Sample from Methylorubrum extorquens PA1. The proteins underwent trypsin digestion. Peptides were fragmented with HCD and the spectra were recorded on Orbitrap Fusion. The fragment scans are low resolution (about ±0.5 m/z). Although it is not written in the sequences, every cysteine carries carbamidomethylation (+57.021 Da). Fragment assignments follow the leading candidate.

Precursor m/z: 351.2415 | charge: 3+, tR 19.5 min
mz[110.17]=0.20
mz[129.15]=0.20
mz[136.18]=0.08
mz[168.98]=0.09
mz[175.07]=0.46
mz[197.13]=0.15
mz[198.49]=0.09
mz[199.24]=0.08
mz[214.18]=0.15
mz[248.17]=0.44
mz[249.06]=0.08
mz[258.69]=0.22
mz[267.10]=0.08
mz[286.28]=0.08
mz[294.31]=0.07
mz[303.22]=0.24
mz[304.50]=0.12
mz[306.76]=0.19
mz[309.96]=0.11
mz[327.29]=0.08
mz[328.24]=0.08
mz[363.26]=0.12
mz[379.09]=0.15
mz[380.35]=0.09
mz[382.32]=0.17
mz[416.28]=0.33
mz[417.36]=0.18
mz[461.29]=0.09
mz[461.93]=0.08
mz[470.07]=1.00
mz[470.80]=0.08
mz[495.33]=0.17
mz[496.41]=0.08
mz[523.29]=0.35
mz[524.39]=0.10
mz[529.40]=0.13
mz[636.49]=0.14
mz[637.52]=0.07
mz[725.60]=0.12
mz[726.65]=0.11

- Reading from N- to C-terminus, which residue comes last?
  That is arginine (R).

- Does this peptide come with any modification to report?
  No, nothing to report.

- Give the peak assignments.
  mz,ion
175.07,y1 +R
303.22,y2 +K
416.28,y3 +L
529.40,y4 +L
725.60,y6 +PV
363.26,y6++
470.07,y8++ +GR
327.29,b3 +LGR
523.29,b5 +PV
636.49,b6 +L
524.39,b5 13C
637.52,b6 13C

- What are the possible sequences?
  LGRPVLLKR
How sure: almost certain, 99%